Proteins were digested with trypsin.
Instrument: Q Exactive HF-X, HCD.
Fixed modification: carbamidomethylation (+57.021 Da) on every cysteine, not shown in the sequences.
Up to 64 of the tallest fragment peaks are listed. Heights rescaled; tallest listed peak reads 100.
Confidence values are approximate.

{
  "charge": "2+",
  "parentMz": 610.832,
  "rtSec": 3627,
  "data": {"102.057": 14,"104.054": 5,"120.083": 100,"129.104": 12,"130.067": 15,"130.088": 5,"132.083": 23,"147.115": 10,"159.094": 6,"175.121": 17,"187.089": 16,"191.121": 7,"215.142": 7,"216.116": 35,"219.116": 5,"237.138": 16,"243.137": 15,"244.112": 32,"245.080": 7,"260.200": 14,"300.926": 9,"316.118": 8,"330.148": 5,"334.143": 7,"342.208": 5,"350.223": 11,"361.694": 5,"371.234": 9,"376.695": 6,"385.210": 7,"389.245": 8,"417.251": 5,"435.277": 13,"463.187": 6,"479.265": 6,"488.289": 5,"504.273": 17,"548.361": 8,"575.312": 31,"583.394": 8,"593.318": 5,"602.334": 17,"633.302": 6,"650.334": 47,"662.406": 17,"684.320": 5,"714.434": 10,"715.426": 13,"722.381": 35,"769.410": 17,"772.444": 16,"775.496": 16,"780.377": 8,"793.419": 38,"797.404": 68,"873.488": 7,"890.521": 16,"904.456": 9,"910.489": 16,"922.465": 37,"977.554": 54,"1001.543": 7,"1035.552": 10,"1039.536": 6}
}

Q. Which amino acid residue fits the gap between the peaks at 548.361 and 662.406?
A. The residue matching the gap of 114.045 is asparagine (N), residue mass 114.043.

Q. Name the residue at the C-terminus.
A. Arginine, R.

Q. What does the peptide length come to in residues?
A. 10 residues.

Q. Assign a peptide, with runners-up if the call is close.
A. GWSDLNIFIR [0.99]

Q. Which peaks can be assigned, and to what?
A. 175.121 = y1 | 435.277 = y3 | 548.361 = y4 | 662.406 = y5 | 775.496 = y6 | 890.521 = y7 | 977.554 = y8 | 244.112 = b2 | 873.488 = y7-NH3 | 216.116 = a2 | 120.083 = immonium F | 159.094 = immonium W
Probably co-isolated: VHIENGFIEAFADELK (3+), giving 147.115 = y1 | 237.138 = b2 | 260.200 = y2 | 350.223 = b3 | 389.245 = y3 | 479.265 = b4 | 504.273 = y4 | 575.312 = y5 | 650.334 = b6 | 722.381 = y6 | 793.419 = y7 | 797.404 = b7 | 910.489 = b8 | 922.465 = y8 | 1035.552 = y9 | 1039.536 = b9